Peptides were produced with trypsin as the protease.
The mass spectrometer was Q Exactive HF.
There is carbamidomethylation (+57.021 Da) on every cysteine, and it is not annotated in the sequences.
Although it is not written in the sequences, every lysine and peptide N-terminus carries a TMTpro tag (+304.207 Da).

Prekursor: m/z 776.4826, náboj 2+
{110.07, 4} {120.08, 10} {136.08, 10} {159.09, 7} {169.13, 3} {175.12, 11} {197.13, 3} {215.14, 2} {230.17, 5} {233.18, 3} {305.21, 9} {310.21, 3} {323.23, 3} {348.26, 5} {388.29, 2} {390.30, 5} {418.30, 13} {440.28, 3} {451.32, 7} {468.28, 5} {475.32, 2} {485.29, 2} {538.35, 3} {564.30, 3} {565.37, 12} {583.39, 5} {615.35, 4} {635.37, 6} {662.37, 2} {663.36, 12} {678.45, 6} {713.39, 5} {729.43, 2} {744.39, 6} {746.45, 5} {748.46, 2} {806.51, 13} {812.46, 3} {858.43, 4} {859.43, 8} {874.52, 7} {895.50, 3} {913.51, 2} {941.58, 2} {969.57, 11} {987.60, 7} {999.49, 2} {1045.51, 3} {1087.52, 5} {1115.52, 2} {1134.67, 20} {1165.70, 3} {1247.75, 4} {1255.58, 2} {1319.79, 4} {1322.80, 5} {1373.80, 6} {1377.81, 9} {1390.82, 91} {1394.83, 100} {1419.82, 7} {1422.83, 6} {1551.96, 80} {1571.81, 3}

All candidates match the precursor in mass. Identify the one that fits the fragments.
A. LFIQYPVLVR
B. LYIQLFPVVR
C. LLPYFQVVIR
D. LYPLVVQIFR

A
Ion types: b and y; matched: 12 for A, 3 for B, 4 for C and 3 for D.

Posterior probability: 99%
Peak annotations: y1 +R (175.12); y5 (583.39); y6 +Y (746.45); y7 +Q (874.52); y8 +I (987.60); y9 +F (1134.67); b1 +L (418.30); b2 +F (565.37); b3 +I (678.45); b4 +Q (806.51); b5 +Y (969.57); b7 +PV (1165.70); y6-NH3 (729.43); a1 (390.30); a5 (941.58); precursor (1551.96); PVL internal (310.21); imm(F) (120.08); imm(Y) (136.08); cleaved tag (305.21)